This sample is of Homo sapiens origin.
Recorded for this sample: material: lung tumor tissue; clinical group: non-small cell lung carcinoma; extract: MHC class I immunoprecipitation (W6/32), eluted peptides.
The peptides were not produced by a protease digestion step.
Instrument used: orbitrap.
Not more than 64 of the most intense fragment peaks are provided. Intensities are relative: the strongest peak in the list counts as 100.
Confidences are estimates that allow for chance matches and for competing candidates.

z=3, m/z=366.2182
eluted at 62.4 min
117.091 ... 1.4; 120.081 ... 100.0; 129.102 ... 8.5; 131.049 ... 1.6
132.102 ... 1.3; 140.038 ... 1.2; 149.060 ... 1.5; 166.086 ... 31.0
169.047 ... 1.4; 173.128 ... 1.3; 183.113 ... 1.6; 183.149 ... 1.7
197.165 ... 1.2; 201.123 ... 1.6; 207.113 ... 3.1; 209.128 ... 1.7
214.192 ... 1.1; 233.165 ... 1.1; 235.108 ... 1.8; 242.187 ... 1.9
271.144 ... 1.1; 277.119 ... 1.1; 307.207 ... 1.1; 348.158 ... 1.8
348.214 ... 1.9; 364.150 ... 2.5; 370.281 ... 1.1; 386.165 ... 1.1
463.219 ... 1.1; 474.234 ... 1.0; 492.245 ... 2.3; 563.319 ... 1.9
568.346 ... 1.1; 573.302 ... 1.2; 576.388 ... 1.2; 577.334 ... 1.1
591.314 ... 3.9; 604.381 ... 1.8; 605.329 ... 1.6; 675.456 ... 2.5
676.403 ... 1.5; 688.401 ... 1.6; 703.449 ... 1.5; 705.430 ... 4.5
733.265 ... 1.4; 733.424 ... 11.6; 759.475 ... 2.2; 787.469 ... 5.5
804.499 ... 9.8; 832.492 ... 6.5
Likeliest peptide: KIKSFEVVF [99%]
Mods: none
Formula: C54H85N11O13
Theoretical neutral mass: 1095.6328 Da
Error: -0.1 ppm
Explained intensity: 75%
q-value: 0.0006
Protein match: Thioredoxin-interacting protein (TXNIP, Q9H3M7)
Protein's organism: Homo sapiens
Observed mass: 1095.633 Da
Ion assignments: 120.08 [imm F]; 166.09 [y1]; 733.42 [b6]; 804.50 [a7]; 832.49 [b7]; 705.43 [a6]; 207.11 [internal SF-CO]; 364.15 [internal SFE]; 492.25 [internal KSFE]; 242.19 [b2]; 235.11 [internal SF]; 604.38 [b5]; 576.39 [a5]; 214.19 [a2]; 463.22 [internal SFEV]; 277.12 [internal FE]; 370.28 [b3]